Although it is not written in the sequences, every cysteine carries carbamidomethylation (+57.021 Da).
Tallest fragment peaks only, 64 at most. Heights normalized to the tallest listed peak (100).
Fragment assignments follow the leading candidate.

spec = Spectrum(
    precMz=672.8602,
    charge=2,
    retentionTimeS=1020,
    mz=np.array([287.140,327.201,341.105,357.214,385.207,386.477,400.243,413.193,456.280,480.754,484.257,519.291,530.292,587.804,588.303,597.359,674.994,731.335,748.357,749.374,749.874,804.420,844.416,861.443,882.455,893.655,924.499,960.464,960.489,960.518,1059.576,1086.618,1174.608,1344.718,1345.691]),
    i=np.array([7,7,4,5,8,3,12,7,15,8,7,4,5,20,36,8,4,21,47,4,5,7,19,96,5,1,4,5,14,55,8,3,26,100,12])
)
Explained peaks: 519.291 y4; 748.357 y6 +ND; 861.443 y7 +L; 960.518 y8 +V; 480.754 y8^2+; 1059.576 y9 +V; 530.292 y9^2+; 1174.608 y10 +D; 587.804 y10^2+; 385.207 b4; 597.359 b6 +VL; 731.335 y6-NH3; 844.416 y7-NH3; 357.214 a4; 327.201 int(VLN)
Top candidate: GIDVVLNDESKR
Assignment confidence: very high
Other contenders: none in contention
Formula: C56H97N17O21; Precursor neutral mass: 1343.706 Da; Order not shown by the fragments: G1-I2, N7-D8, E9-R12

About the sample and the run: The sample was prepared from Nicotiana benthamiana. Experimental condition: material: leaf; treatment: TurboID-EYFP-p14 (bait); extract: streptavidin enrichment of biotinylated proteins; dose: 200 µM biotin; time: 40 h post-infiltration plus 6 h biotin; method: timsTOF Pro 2, DDA. Enzyme used for proteolysis: trypsin.